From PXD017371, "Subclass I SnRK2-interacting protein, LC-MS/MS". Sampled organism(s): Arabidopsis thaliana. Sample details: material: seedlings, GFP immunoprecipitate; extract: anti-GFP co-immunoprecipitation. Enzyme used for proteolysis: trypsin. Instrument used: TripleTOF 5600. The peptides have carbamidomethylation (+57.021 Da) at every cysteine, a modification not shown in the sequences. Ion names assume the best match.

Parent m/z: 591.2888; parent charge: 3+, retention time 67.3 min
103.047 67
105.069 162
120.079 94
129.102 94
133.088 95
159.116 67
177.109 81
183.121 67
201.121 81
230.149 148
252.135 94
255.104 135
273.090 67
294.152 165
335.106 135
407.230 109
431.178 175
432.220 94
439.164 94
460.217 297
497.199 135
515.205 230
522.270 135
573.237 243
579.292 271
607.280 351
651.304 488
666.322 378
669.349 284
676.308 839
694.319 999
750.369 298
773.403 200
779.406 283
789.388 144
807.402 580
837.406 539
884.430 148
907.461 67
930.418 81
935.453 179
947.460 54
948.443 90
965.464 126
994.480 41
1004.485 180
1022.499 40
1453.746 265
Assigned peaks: 294.152 -> y2 +M[Oxidation]K; 407.230 -> y3 +I; 651.304 -> y5 +ED; 750.369 -> y6 +V; 837.406 -> y7 +S; 965.464 -> y8 +Q; 460.217 -> b4; 607.280 -> b5 +F; 694.319 -> b6 +S; 807.402 -> b7 +L; 935.453 -> b8 +Q; 1022.499 -> b9 +S; 129.102 -> y1-H2O; 230.149 -> y2-CH4SO; 773.403 -> y7-CH4SO; 947.460 -> y8-H2O; 948.443 -> y8-NH3; 255.104 -> b2-NH3; 676.308 -> b6-H2O; 789.388 -> b7-H2O; 1004.485 -> b9-H2O; 432.220 -> a4; 579.292 -> a5; 666.322 -> a6; 779.406 -> a7; 907.461 -> a8; 431.178 -> internal-SVED; 120.079 -> imm(F)
Hits:
#1 RDTSFSLQSVEDIM[Oxidation]K - 99%
Elemental formula: C74H122N20O28S; Precursor error: -0.7 ppm; Bond coverage: 9 of 14; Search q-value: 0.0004; Neutral mass: 1770.845 Da; Residues the ladder does not order: R1-S4, E11-D12, M14-K15